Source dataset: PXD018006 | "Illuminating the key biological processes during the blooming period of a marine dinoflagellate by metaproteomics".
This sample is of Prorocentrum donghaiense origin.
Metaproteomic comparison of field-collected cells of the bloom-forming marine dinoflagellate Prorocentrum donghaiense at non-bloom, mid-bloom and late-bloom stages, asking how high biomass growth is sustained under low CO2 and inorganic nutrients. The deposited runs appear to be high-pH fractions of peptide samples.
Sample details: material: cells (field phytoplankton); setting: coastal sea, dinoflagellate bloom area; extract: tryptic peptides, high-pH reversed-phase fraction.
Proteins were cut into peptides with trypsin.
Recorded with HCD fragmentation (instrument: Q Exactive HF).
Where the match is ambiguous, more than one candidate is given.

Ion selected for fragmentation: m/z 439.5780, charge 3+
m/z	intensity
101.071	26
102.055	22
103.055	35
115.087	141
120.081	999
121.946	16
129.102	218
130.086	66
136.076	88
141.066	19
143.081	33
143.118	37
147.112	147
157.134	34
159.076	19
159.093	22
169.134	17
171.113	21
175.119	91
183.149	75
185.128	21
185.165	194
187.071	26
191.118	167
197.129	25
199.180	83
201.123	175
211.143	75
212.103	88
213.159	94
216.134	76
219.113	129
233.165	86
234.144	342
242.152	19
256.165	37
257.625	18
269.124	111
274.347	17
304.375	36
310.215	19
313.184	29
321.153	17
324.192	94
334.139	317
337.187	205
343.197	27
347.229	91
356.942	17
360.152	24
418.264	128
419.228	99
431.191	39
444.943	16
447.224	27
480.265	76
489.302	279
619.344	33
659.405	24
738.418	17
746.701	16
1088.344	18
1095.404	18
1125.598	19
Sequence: FADIPNGLAAISK
Est. probability: 50%
Other candidates: FADIPNGLAALSK 50%
The I/L forms fit the peaks equally well.
Fragment assignments under the best match: 120.081 is imm(F); 234.144 is y(2); 334.139 is b(3); 489.302 is y(5); 129.102 is y(1)-H2O; 201.123 is y(4)-NH3++; 191.118 is a(2); 147.112 is y(1); 115.087 is int. AA-CO; 219.113 is b(2); 418.264 is y(4); 269.124 is int. PNG; 419.228 is a(4); 347.229 is y(3); 212.103 is int. PN; 216.134 is y(2)-H2O; 183.149 is int. IP-CO; 211.143 is int. IP; 130.086 is y(1)-NH3; 256.165 is int. LAA; 143.118 is int. GL-CO; 157.134 is int. LA-CO; 143.081 is int. AA; 313.184 is int. GLAA; 447.224 is b(4); 343.197 is int. AAIS; 187.071 is int. AD; 659.405 is y(7); 185.128 is int. LA; 171.113 is int. GL; 159.076 is int. AD-CO